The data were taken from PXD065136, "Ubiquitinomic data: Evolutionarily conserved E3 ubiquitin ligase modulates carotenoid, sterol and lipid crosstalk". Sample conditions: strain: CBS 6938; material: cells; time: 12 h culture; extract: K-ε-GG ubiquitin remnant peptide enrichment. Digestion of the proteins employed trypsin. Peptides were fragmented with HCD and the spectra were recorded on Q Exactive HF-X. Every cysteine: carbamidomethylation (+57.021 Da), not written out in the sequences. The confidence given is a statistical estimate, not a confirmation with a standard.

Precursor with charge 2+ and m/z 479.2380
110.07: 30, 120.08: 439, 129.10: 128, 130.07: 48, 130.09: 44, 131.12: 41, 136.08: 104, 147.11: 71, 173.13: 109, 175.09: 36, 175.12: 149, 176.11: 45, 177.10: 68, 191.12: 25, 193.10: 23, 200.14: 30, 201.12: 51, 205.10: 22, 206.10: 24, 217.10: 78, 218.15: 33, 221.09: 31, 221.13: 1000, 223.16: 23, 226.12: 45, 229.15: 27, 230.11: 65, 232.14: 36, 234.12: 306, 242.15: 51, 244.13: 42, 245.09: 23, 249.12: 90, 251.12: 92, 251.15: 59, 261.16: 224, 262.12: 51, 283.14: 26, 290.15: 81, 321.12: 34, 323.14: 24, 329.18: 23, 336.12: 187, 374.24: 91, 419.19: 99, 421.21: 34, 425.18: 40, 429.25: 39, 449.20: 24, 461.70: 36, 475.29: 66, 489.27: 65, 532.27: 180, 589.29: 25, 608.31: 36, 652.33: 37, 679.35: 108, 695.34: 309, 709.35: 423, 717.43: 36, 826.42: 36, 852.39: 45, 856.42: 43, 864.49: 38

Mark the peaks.
F immonium = 120.08 | y1-H2O = 129.10 | y1-NH3 = 130.09 | Y immonium = 136.08 | y1 = 147.11 | int. FG-CO = 177.10 | int. GY-CO = 193.10 | int. FG = 205.10 | int. GY = 221.09 | a2 = 221.13 | y2-NH3 = 244.13 | b2 = 249.12 | y2 = 261.16 | int. GYD = 336.12 | y3 = 374.24 | int. GYDI = 449.20 | y4 = 489.27 | y5 = 652.33 | y6 = 709.35 | y7 = 856.42

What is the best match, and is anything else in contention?
1. TFGYDINK 99%
Looks chimeric with: NFYIEDR, charge 2, m/z 478.73; its peaks: y1 = 175.12 | b2 = 262.12 | y2 = 290.15 | y3 = 419.19 | b3 = 425.18 | y4 = 532.27 | y5 = 695.34